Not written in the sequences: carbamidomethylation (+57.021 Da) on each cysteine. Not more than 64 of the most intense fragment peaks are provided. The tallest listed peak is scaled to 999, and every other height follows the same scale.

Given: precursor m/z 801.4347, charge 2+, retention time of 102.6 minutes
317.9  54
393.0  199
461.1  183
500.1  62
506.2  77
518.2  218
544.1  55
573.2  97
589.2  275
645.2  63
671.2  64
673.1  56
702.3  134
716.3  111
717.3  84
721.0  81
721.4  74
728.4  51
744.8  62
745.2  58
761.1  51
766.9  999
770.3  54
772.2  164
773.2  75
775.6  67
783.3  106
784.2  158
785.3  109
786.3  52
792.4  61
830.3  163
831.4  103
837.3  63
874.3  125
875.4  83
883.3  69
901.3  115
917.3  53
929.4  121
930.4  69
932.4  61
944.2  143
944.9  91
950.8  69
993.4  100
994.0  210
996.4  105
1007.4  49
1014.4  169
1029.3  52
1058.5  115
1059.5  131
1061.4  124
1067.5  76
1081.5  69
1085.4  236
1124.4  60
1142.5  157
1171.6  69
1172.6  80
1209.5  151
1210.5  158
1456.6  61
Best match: DMALLEVNPLIVM(ox)K - 0.90
Modifications: oxidation on M13
Formula: C71H124N16O21S2
Precursor mass error: -1.2 ppm
Ions assigned: 317.9 (b3) | 393.0 (y3) | 506.2 (y4) | 544.1 (b5) | 645.2 (a6) | 673.1 (b6) | 716.3 (y6) | 772.2 (b7) | 773.2 (b7 isotope) | 792.4 (prec-H2O^2) | 830.3 (y7) | 831.4 (y7 isotope) | 929.4 (y8) | 930.4 (y8 isotope) | 1058.5 (y9) | 1171.6 (y10) | 1209.5 (b11)

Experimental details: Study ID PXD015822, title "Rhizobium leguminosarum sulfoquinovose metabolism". The sample originates from Rhizobium cf. leguminosarum. The study examines how Rhizobium leguminosarum metabolises sulfoquinovose by comparing whole-cell proteomes of cultures grown with and without sulfoquinovose. Five biological replicates per growth condition were analysed by label-free quantification. Sample details: material: whole cell lysate; treatment: sulfoquinovose. Protein digestion was performed with trypsin. The peptide ions were fragmented by CID; the mass spectrometer was LTQ Orbitrap Elite. MS2 resolution: low (0.5 m/z tolerance).